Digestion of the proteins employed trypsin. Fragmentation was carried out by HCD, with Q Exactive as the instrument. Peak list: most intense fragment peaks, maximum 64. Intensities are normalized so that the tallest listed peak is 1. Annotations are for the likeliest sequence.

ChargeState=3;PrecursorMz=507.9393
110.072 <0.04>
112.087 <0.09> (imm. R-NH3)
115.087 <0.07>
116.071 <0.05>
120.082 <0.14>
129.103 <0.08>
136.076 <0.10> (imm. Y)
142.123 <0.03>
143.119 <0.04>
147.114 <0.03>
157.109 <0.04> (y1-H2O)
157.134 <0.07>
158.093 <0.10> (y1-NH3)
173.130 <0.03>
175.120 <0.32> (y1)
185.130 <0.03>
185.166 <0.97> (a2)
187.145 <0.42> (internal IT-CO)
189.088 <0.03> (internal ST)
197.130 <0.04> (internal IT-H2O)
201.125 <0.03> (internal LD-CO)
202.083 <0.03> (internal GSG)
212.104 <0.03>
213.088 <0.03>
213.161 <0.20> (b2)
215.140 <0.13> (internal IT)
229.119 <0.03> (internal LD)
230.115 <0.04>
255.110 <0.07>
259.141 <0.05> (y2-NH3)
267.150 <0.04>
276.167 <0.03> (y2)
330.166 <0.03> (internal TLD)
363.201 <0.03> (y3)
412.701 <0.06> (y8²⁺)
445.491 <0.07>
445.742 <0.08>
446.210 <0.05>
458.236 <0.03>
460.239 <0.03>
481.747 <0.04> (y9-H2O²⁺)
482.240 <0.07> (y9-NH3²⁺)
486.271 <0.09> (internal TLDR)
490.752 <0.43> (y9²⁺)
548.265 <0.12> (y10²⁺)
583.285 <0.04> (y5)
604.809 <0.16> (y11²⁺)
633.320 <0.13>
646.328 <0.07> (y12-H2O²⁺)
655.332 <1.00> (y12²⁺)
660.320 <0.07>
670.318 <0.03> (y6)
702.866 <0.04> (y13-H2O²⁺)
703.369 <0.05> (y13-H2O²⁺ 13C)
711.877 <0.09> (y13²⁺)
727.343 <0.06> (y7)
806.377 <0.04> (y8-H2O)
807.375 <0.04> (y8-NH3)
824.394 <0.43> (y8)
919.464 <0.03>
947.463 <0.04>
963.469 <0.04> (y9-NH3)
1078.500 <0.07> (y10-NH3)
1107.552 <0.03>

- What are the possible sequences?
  {"VITLDRPGSGYSTR": 0.98}

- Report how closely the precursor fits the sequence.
  The mass error is +0.9 ppm, as the calculated m/z is 507.9388.

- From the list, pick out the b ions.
  b2.

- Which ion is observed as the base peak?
  The ion observed at m/z 655.332 is y12²⁺. It represents the last 12 residues (TLDRPGSGYSTR), charge 2+.